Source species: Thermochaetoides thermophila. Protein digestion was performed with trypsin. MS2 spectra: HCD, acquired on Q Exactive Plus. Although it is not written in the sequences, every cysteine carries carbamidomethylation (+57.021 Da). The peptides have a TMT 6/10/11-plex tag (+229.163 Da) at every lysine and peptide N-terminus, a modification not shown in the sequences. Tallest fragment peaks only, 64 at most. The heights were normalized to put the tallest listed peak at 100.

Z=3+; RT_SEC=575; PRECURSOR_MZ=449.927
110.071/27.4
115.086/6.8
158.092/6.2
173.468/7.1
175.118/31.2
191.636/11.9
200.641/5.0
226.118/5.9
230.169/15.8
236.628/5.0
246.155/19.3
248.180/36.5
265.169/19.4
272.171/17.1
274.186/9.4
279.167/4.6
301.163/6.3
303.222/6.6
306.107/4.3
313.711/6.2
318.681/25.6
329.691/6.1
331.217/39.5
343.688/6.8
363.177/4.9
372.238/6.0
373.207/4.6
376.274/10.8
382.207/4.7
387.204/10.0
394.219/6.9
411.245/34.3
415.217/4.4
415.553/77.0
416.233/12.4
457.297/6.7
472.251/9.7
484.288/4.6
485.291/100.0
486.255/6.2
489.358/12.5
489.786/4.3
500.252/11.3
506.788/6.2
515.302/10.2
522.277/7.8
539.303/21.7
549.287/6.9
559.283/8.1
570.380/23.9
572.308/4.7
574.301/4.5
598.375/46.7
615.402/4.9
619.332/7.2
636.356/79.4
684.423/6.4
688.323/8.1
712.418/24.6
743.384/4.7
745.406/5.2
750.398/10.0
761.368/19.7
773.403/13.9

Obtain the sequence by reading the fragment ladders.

Neutral precursor mass: 1346.759 Da, from m/z 449.927 at charge 3+.

y ladder from the C-terminus, baseline water + proton = 19.018:
y1 175.118: +156.100 = R
y2 274.186: +99.068 = V
y3 411.245: +137.059 = H
y4 539.303: +128.058 = Q
y5 636.356: +97.053 = P
y6 750.398: +114.042 = N
From the last y ion up to MH+: 597.37 = a stretch that the mass alone does not identify

b series from the N-terminal end, starting value H+ (1.007):
b1 331.217: +330.210 = T with the terminal +229.16
b3 485.291: +154.074 = a gap (could be G + P, in either order)
b4 598.375: +113.084 = L/I
b5 712.418: +114.043 = N

These singly charged ions give only part of the sequence: T{154.074}LNPQHVR. Mass does not tell L from I, so L stands for either.

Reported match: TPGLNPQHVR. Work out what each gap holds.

The gap of 154.074 is PG, calculated 154.074.
Its calculated mass is 1346.762 Da, and the precursor gives 1346.759.

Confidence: firm
Ion assignments:
b3	485.29
y5	636.36
b4	598.38
b1	331.22
y3	411.25
y1	175.12
immonium H	110.07
y5^2	318.68
b5	712.42
a4	570.38
y4	539.30
tag ion	230.17
y6	750.40
y2	274.19
y4-NH3	522.28
y5-NH3	619.33
y3-NH3	394.22
a3	457.30
a1	303.22
a5	684.42
y1-NH3	158.09
int PQ	226.12
int PQH	363.18
int PGLN	382.21